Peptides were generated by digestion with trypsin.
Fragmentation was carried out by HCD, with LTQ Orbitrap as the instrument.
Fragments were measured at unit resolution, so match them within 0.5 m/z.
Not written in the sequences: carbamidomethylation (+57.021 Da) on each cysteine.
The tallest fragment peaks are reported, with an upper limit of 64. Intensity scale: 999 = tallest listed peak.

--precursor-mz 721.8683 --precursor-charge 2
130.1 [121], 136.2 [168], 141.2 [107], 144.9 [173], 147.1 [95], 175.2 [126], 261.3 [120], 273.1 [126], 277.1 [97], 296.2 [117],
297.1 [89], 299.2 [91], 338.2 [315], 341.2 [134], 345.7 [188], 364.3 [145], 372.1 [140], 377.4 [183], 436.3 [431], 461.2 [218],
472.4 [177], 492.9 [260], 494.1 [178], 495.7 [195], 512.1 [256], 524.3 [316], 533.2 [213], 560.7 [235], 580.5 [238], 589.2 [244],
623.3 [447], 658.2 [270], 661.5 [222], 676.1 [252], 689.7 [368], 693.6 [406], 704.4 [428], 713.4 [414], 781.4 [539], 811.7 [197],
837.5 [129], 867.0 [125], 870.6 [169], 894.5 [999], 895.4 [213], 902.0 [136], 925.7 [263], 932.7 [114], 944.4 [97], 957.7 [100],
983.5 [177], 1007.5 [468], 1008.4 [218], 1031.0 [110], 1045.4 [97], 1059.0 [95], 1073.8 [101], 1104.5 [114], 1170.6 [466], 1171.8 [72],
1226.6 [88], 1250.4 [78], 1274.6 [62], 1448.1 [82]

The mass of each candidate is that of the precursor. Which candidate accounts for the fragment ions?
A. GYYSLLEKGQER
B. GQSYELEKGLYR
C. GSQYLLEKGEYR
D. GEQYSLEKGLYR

GSQYLLEKGEYR, option C. Number of matched b and y ions: 2 for A, 7 for B, 11 for C and 3 for D.

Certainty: secure
Marked peaks: Y immonium = 136.2, b2 = 144.9, y1 = 175.2, b3 = 273.1, y2 = 338.2, b4 = 436.3, y4 = 524.3, y11++ = 693.6, y6 = 781.4, y7 = 894.5, y7 isotope = 895.4, y8 = 1007.5, y8 isotope = 1008.4, y9 = 1170.6, y9 isotope = 1171.8